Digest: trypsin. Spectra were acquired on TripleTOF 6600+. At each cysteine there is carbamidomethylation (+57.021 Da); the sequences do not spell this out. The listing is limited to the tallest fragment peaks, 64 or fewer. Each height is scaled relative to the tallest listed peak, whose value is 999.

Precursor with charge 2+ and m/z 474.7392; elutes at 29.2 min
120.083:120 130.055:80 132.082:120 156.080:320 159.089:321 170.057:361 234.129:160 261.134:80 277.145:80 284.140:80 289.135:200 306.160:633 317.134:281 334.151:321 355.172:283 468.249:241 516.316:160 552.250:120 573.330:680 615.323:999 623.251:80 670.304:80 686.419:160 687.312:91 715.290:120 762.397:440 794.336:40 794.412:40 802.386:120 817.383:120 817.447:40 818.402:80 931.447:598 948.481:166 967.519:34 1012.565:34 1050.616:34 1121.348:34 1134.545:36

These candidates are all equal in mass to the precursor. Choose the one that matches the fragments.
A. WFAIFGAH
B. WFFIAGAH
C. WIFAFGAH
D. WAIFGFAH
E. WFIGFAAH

Choice B (WFFIAGAH). Series b and y, matched ions: 4 for A, 6 for B, 2 for C, 1 for D and 3 for E.

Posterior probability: 0.99
Peak assignments: 615.323: y6, 306.160: a2, 762.397: y7, 159.089: Imm-W, 334.151: b2, 355.172: y4, 468.249: y5, 120.083: Imm-F, 284.140: y3